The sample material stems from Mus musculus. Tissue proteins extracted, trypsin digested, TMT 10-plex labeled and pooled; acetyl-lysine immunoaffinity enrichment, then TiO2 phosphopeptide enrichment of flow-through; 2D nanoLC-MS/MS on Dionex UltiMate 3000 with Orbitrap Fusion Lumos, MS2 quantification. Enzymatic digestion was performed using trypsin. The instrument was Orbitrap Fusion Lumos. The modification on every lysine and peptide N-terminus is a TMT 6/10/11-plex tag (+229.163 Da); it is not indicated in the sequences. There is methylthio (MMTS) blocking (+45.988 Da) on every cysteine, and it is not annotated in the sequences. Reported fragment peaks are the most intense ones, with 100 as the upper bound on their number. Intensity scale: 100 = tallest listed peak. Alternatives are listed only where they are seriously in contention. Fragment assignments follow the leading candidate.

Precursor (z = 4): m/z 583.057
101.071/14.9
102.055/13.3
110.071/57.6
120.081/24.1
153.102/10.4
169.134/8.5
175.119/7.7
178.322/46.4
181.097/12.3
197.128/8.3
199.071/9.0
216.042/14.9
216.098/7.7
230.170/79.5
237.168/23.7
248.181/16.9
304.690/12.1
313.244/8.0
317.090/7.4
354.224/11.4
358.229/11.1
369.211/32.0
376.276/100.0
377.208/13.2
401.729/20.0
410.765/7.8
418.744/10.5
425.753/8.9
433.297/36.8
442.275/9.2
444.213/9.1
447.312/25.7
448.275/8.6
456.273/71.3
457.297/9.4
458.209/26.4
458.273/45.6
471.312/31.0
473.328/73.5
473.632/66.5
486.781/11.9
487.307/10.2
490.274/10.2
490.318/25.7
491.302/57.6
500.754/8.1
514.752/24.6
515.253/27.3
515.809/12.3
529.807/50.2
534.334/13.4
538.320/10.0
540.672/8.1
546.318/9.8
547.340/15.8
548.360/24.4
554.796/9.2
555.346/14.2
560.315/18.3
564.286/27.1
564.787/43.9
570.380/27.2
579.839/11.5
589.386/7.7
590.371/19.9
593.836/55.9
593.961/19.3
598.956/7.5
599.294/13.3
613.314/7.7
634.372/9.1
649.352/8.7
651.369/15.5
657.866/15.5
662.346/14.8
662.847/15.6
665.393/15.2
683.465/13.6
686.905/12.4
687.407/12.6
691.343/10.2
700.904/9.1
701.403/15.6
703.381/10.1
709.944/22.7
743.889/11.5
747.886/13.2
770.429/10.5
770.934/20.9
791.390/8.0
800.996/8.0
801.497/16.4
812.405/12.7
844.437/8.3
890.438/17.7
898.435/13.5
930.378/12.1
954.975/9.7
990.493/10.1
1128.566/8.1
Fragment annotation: 101.071 is immonium Q; 110.071 is immonium H; 120.081 is immonium F; 230.170 is cleaved tag; 237.168 is y2 2+; 358.229 is b1; 376.276 is y1; 401.729 is b5 2+; 458.273 is b6 2+; 471.312 is b2; 473.328 is y2; 486.781 is b7 2+; 560.315 is b8 2+; 651.369 is b10-H3PO4 2+; 665.393 is b4; 700.904 is b11-H3PO4 2+; 701.403 is b11-H3PO4 2+ M+1; 703.381 is y4
Putative IDs:
1. QLGHHIGFLS[Phospho]VQDDPK (0.99)
Calculated mass: 2328.2033 Da
Organism: Mus musculus
Observed mass: 2328.199 Da
Stretches of unproven order: G3-H4, L9-Q12